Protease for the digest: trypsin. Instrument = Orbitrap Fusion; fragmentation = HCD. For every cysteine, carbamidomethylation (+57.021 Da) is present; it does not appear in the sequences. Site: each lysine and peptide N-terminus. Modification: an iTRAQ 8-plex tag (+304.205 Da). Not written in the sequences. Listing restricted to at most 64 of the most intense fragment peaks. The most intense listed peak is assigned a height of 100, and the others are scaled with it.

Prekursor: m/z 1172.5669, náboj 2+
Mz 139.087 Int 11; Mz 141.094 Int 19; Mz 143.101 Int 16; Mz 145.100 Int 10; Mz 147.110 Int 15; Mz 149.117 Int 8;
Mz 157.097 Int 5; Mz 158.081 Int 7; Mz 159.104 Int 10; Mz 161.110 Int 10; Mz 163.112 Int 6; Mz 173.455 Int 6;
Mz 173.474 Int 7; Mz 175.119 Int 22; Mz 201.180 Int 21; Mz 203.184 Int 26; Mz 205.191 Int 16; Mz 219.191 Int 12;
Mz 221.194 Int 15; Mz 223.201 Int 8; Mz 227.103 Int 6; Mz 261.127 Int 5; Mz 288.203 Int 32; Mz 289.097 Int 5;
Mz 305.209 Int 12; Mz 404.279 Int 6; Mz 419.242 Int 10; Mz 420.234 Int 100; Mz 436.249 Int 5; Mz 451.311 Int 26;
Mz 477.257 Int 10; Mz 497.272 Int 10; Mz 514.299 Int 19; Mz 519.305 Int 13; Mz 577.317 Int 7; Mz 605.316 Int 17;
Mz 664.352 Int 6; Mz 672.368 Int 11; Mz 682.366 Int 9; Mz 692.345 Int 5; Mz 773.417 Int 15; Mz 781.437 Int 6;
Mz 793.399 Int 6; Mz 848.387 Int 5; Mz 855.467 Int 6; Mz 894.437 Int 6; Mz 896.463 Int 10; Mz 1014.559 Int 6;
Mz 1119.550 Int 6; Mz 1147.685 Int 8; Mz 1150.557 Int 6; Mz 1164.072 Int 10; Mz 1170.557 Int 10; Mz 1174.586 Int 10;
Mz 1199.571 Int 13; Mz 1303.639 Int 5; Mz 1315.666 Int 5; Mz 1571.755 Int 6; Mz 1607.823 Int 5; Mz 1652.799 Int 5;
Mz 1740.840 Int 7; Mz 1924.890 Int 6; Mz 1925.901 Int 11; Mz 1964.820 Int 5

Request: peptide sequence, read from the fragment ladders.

In neutral form, the 2+ precursor at m/z 1172.5669 has a mass of 2343.119 Da.

y ladder, read from the C-terminal end, beginning with water plus a proton (19.018):
y1 175.119: +156.101 = R
y2 288.203: +113.084 = L/I
y4 514.299: +226.096 = a gap that could be E + P
y6 672.368: +158.069 = a gap that could be A + S, or G + T
y7 773.417: +101.049 = T
y9 1014.559: +241.142 = a gap that could be L/I + Q
y10 1174.586: +160.027 = C(+57.02)
y11 1303.639: +129.053 = E
y? 1652.799: +349.160 = a gap that could be W + Y
Step from the final y ion to the whole peptide (MH+): 691.33 = an open gap

With a proton (1.007) as the starting point, the b ladder from the N-terminus reads:
b1 420.234: +419.227 = tentatively D, after taking off the terminal +304.21
b2 477.257: +57.023 = G
b3 605.316: +128.059 = Q
b4 692.345: +87.029 = S
b5 793.399: +101.054 = T
b6 894.437: +101.038 = T
b8 1170.557: +276.120 = a gap that could be E + F

b 894.437 plus y 1303.639 differs from the neutral mass plus two protons by 147.06 = F

Putting the steps together: [419.227]GQSTTFEC[241.142]T[158.069][226.096]LR. This is not a full sequence. Any L could be I.

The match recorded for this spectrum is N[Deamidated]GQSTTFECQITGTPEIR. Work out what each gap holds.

419.227 Da is [iTRAQ8plex]-N[Deamidated], whose residues add up to 419.232.
241.142 Da is QI, whose residues add up to 241.143.
158.069 Da is GT, whose residues add up to 158.069.
226.096 Da is PE, whose residues add up to 226.095.
Total: 2343.132 Da calculated, 2343.119 Da from the precursor.

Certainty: 99%
Assigned peaks: b1 420.234; y2 288.203; y1 175.119; y4 514.299; b3 605.316; y7 773.417; y17 iso1 1925.901; y6 672.368; prec-NH3++ 1164.072; y10 1174.586; y4-NH3 497.272; b2 477.257; b8 1170.557; a3 577.317; int PE 227.103; y9 1014.559; y17 1924.890; b11 1571.755; b6 894.437; b5 793.399; y11 1303.639; int CQ 289.097; y14 1652.799; b4 692.345